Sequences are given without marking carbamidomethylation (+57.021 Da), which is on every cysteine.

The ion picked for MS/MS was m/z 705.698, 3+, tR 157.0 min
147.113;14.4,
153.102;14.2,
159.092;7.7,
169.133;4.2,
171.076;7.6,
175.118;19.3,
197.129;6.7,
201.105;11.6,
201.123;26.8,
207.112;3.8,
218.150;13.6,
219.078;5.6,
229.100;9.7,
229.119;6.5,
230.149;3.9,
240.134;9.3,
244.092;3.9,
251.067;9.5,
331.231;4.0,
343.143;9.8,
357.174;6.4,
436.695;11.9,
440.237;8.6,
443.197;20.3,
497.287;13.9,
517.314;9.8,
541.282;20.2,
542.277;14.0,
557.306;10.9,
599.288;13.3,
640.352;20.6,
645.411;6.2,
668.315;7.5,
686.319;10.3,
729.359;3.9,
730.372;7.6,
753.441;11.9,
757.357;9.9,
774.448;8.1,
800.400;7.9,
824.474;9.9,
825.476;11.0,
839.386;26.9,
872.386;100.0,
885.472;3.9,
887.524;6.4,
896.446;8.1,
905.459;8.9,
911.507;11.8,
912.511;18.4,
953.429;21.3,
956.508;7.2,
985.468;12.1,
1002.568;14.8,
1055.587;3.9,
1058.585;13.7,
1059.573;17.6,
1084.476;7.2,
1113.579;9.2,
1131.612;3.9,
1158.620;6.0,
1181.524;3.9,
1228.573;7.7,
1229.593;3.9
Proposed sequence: GGRGDVGSADIQDLEKWLAK - almost certain, 99%
Modified residues: none
Elemental formula: C91H147N27O31
Theoretical neutral mass: 2114.0756 Da
Matched intensity: 46%
Cleavages seen: 14 of 19
Protein: Signal recognition particle receptor subunit beta (SRPRB, Q9Y5M8)
Taxon: Homo sapiens
Residues whose order the peaks leave open: G1-D5, V6-G7
Peak labels: 872.39 -> b(10)+, 201.12 -> y(2)-NH3+, 443.20 -> b(5)+, 1002.57 -> y(8)+, 147.11 -> y(1)+, 218.15 -> y(2)+, 599.29 -> b(7)+, 985.47 -> b(11)+, 436.70 -> b(10)++, 557.31 -> y(9)-NH3++, 686.32 -> b(8)+, 757.36 -> b(9)+, 517.31 -> y(4)+, 1113.58 -> y(9)-NH3+, 774.45 -> y(6)+, 159.09 -> imm(W), 1228.57 -> b(13)+, 668.32 -> b(8)-H2O+, 229.12 -> int. DI, 887.52 -> y(7)+, 357.17 -> int. DIQ, 645.41 -> y(5)+, 331.23 -> y(3)+, 244.09 -> int. QD, 729.36 -> a(9)+

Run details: The analysed material came from Homo sapiens. Recorded for this sample: material: colon mucosa biopsy; clinical group: rheumatoid arthritis, gastrointestinal healthy; method: label-free LC-MS/MS, Q Exactive Plus, positive DDA. Digestion was done with trypsin. MS/MS fragmentation: HCD.